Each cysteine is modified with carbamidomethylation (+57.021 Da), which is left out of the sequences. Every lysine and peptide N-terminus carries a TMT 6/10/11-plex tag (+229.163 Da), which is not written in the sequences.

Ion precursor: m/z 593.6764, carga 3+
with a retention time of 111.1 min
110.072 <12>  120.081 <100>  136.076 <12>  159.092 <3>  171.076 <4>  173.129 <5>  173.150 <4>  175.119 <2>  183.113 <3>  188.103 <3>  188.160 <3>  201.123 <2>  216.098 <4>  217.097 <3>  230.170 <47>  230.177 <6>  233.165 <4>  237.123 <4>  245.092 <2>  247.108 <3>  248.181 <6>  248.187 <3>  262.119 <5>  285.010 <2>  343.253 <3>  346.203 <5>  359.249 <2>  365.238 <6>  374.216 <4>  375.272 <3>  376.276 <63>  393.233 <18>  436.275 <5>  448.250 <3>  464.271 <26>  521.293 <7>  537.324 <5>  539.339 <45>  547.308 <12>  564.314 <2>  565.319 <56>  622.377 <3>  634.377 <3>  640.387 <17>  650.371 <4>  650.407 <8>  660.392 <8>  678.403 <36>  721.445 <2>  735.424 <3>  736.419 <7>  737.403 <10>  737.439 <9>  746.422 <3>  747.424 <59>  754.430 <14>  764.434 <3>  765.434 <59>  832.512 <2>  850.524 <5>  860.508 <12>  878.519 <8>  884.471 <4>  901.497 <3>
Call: YATLSLFNTYK
P(correct): 0.99
PTMs: only the fixed ones
Formula: C79[13C]8H133N15[15N]2O22
Calculated mass: 1778.0020 Da
Mass error: +3.0 ppm
Source protein: Protein PRRC2C (PRRC2C, Q9Y520)
Position in protein: 17-27
Species: Homo sapiens
Order not fixed by the main ion series: none
Peak assignments: 120.081: F immonium; 136.076: Y immonium; 173.129: internal LS-CO; 183.113: internal LS-H2O; 188.103: internal NT-CO; 201.123: internal LS; 216.098: internal NT; 230.170: cleaved tag; 262.119: internal FN; 359.249: y1-NH3; 365.238: a1; 376.276: y1; 393.233: b1; 436.275: a2; 464.271: b2; 537.324: a3; 539.339: y2; 547.308: b3-H2O; 565.319: b3; 622.377: y3-H2O; 640.387: y3; 650.407: a4; 660.392: b4-H2O; 678.403: b4; 736.419: y4-H2O; 737.403: y4-NH3; 737.439: a5; 747.424: b5-H2O; 754.430: y4; 765.434: b5; 850.524: a6; 860.508: b6-H2O; 878.519: b6; 884.471: y5-NH3; 901.497: y5

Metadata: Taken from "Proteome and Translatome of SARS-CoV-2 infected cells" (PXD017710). Species: Homo sapiens. Experimental condition: run type: fraction series; material: cells; fraction: 8. Proteins were proteolysed with trypsin. For these measurements the instrument was Q Exactive HF and fragmentation was done by HCD.